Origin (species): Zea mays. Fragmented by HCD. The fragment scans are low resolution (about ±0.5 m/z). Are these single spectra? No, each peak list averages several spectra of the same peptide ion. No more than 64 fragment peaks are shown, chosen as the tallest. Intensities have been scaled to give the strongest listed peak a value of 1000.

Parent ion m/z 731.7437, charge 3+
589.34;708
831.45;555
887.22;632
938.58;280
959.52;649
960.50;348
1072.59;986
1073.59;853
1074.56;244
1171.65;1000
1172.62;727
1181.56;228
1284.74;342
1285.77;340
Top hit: N(deam)GFTFLDLIVIQIESLNKK (confidence 0.70); else NGFTFLDLIVIQ(deam)IESLNKK (confidence 0.15)
The peaks do not settle the modification site.
Peak annotations (top candidate):
589.34	y5
831.45	y7
959.52	y8
1072.59	y9
1171.65	y10
1284.74	y11
887.22	y15²⁺
960.50	y8 iso1
1073.59	y9 iso1
1172.62	y10 iso1
1285.77	y11 iso1